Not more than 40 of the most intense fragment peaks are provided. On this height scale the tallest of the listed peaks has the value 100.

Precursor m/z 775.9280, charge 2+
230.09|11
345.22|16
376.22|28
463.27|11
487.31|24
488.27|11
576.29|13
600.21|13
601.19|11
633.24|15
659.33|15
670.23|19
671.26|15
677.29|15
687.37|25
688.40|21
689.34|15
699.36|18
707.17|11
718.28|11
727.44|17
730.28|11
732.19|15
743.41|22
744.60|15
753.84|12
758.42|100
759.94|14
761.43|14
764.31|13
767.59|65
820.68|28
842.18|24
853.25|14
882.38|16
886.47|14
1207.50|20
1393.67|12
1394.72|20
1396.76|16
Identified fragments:
- y1, 376.22
- b2, 487.31
- b4, 699.36
- b3, 600.21
- y3-H2O, 576.29
- y2, 463.27
Putative IDs:
* (+229.16)-QEIVEEMSK(+229.16) | confident, 98%
Modified residues: a TMT 6/10/11-plex tag on the N-terminus and a TMT 6/10/11-plex tag on K9 | Formula: C61[13C]8H117N13[15N]2O22S | Calculated mass: 1549.8427 Da | Intensity explained: 14% | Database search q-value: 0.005 | Neutral mass: 1549.841 Da

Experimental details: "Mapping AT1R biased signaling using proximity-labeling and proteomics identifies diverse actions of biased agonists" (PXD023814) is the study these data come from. This sample is of Homo sapiens origin. Conditions of this sample: material: cells (streptavidin-enriched proximity-labeled proteins); genotype: doxycycline-inducible AT1R-APEX overexpression; extract: biotin-streptavidin enrichment; method: TMT multiplexed labeling, Orbitrap. The protease used was trypsin. Fragment ions were generated by CID. Low-resolution MS/MS; allow 0.5 m/z on fragment masses.